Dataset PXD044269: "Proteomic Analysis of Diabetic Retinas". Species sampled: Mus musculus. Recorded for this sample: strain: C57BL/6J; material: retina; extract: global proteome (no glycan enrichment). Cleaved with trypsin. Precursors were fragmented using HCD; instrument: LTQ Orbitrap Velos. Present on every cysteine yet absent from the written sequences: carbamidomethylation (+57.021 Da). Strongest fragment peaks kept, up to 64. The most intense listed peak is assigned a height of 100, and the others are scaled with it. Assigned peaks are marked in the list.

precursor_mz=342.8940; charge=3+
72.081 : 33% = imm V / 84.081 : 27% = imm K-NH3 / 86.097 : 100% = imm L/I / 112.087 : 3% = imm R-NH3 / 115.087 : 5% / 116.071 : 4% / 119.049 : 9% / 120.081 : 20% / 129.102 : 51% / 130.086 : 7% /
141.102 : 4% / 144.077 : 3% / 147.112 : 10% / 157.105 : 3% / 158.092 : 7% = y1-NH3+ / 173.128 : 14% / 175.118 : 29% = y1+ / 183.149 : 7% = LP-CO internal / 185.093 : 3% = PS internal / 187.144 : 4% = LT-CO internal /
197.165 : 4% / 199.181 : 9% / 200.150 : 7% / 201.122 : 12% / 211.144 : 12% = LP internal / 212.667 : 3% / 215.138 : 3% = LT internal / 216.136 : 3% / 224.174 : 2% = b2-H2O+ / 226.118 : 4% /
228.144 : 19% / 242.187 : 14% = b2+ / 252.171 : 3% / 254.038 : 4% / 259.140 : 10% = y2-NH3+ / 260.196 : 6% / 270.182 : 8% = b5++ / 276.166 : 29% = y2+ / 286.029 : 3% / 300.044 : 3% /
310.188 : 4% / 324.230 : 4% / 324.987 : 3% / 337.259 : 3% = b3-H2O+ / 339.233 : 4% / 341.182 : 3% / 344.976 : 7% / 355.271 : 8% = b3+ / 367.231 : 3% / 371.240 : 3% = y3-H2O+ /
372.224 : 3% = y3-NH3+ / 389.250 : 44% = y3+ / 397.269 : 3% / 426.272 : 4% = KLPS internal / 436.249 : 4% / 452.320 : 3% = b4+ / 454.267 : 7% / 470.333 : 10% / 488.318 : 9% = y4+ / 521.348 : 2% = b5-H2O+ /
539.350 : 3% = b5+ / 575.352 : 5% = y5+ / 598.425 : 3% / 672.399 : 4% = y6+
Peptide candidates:
  LKLPSVLTR - high
Chemical formula: C47H87N13O12; Error: +0.4 ppm; Explained intensity: 60%; Backbone bonds with an ion: 7 of 8; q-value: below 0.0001; Source protein: Sodium/potassium/calcium exchanger 1 (Slc24a1, Q91WD8); Position in protein: 614-622; Observed mass: 1025.660 Da; Order not fixed by the main ion series: L1-K2